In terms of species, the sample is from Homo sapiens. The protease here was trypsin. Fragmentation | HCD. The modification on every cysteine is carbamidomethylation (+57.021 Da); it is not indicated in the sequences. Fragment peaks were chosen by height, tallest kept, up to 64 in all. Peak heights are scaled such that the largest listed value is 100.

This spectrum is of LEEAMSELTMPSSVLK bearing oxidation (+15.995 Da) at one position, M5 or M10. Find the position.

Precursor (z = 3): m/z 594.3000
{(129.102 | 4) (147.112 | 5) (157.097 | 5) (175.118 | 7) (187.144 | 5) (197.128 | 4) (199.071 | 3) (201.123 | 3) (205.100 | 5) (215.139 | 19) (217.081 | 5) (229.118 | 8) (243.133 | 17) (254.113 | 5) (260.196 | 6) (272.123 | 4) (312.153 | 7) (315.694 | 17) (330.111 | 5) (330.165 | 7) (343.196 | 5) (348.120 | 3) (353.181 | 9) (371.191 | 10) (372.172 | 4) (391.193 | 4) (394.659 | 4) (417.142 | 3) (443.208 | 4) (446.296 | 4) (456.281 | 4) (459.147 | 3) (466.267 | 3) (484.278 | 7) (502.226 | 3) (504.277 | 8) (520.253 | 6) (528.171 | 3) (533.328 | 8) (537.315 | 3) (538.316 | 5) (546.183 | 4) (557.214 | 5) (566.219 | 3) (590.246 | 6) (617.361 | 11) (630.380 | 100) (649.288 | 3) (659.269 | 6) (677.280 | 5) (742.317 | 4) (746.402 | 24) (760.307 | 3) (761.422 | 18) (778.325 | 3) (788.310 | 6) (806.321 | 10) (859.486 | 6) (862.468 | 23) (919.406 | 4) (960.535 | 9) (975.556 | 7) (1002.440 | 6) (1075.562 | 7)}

y7 at 761.422, b7 at 806.321 and y8 at 862.468: consistent with M5, not with M10. The location is M5: LEEAM[+15.9949]SELTMPSSVLK.

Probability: 0.90
Matched peaks:
mz,ion
630.38,y6
862.47,y8
215.14,a2
761.42,y7
243.13,b2
315.69,y6²⁺
806.32,b7
371.19,internal PSSV
533.33,y5
330.17,internal SEL
975.56,y9
312.15,internal SEL-H2O
484.28,internal PSSVL
1002.44,b9-H2O
260.20,y2
590.25,b5
788.31,b7-H2O
659.27,b6-H2O
254.11,internal PSS-H2O
330.11,internal EAM[+15.9949]-H2O
677.28,b6
147.11,y1
217.08,internal SE
443.21,b4
272.12,internal PSS
446.30,y4
372.17,b3
919.41,b8
129.10,y1-H2O
199.07,internal SE-H2O
348.12,internal EAM[+15.9949]
649.29,a6
778.33,a7